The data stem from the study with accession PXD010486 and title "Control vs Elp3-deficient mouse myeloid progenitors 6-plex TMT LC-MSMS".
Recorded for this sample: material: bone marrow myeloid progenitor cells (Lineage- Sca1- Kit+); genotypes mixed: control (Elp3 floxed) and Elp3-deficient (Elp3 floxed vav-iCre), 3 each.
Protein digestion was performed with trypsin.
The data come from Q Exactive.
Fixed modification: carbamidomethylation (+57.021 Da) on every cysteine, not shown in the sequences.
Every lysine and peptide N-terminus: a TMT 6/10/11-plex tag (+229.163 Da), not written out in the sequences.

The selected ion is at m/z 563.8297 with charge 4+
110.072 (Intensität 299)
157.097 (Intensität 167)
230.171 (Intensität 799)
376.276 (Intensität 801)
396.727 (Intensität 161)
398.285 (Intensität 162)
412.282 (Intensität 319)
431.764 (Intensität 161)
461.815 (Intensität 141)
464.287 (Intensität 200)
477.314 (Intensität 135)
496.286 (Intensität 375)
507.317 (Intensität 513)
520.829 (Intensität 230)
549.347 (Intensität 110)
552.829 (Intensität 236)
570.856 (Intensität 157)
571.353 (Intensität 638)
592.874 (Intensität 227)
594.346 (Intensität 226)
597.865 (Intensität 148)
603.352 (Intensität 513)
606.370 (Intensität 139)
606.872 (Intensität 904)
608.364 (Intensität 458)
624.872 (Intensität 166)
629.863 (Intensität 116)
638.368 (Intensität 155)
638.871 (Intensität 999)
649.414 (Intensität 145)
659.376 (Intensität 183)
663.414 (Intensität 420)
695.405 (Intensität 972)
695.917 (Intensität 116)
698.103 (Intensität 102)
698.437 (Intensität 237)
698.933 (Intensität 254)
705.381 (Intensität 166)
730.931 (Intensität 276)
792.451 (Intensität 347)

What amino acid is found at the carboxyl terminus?
K = lysine.

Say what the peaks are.
376.276 = y1 +K, 507.317 = y2 +M, 608.364 = y3 +T, 792.451 = y5 +PS, 396.727 = y5^2, 431.764 = b3^2 +M[Oxidation]QK, 496.286 = b4^2 +E, 552.829 = b5^2 +I, 603.352 = b6^2 +T, 638.871 = b7^2 +A, 730.931 = b9^2 +LA, 594.346 = b6-H2O^2, 629.863 = b7-H2O^2, 230.171 = cleaved tag

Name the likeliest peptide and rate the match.
- M[Oxidation]QKEITALAPSTMK - secure, 99%

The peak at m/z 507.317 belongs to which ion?
The peak at m/z 507.317 is y2: the last 2 residues (MK), charge 1+.

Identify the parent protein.
Actin, cytoplasmic 2 (Actg1, P63260), residues 313 to 326; number of other genes with the same peptide: 5.

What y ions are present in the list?
y1, y2, y3 and y5.